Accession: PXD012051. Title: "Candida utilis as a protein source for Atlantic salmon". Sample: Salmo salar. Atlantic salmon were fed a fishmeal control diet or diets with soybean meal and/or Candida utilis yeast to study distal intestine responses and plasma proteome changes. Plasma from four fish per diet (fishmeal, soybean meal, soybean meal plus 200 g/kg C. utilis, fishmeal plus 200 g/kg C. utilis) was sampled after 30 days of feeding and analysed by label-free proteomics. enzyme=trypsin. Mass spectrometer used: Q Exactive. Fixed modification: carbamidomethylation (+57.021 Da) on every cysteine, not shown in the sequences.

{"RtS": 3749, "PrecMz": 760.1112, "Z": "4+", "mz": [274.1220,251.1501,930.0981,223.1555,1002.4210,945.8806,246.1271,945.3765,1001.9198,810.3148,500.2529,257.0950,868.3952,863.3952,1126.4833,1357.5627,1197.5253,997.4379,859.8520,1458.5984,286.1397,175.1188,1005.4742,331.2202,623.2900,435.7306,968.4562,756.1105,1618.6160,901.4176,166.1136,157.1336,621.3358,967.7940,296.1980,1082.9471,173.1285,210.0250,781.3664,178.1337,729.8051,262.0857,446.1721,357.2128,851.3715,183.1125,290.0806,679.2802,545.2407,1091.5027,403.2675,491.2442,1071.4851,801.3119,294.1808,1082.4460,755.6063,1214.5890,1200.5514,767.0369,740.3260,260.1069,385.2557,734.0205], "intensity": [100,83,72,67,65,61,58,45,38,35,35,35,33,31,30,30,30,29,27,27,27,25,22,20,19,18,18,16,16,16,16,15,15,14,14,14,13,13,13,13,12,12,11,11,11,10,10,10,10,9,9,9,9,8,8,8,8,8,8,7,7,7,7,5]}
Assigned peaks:
  175.1188 y1
  331.2202 y2
  166.1136 y2++
  435.7306 y7++
  500.2529 y8++
  623.2900 y10++
  251.1501 b2
  968.4562 b8
  491.2442 y8-H2O++
  1091.5027 y19-NH3++
  1200.5514 b21-H2O++
  223.1555 a2
  755.6063 p-H2O++++
Sequence: HLSLCEVEVNVGSRPDMDEHLSSDRR (90%)
Modifications: only the fixed ones; Formula: C123H201N41O45S2; Calculated mass: 3036.4142 Da; Precursor mass error: +0.5 ppm; Matched intensity: 22%; Backbone bonds with an ion: 7 of 25; Order not fixed by the main ion series: H1-L2, S3-E8, V9-D16, M17-D18, H20-D24
Probable co-eluting peptide: LCLGDVCTCAEESCSMQKK, 3+, precursor 759.32. Ions: b2 274.1220, y3 403.2675, y5 621.3358, y6 781.3664, y8 997.4379, y9 1126.4833, y10 1197.5253, y11 1357.5627, y12 1458.5984